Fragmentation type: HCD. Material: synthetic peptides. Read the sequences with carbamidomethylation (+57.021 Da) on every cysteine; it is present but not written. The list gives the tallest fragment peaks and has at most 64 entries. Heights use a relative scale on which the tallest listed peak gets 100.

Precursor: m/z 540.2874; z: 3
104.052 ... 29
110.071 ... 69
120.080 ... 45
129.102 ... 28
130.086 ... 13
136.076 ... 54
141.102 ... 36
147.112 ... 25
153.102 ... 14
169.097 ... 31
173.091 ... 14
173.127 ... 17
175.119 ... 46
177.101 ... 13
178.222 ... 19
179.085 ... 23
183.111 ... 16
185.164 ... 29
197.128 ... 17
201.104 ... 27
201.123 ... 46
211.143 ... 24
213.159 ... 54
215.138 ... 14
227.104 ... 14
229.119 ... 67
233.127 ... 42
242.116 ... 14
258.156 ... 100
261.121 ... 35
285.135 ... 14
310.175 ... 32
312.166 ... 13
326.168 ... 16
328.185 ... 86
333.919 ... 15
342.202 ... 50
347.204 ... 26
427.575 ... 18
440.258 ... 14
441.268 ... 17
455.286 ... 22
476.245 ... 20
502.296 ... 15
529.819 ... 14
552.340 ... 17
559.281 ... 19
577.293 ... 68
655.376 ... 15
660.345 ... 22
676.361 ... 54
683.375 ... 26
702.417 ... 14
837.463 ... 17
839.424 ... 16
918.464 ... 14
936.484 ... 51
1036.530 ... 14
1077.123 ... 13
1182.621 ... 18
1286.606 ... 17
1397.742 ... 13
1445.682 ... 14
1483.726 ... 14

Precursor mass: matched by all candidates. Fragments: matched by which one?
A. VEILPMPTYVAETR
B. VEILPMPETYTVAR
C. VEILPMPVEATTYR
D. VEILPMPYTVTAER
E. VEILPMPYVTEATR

Option: E; peptide: VEILPMPYVTEATR.

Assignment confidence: 0.99
Explained peaks: {"y2-H2O": 258.156, "y5": 577.293, "b2": 229.119, "Y immonium": 136.076, "y6": 676.361, "y8": 936.484, "b3": 342.202, "y1": 175.119, "a2": 201.123, "PY-CO internal": 233.127, "PY internal": 261.121, "M immonium": 104.052, "b6": 683.375, "y3": 347.204, "LP internal": 211.143, "b4": 455.286, "y4": 476.245, "y5-H2O": 559.281, "b5": 552.340, "y7": 839.424, "AT internal": 173.091, "y8-H2O": 918.464}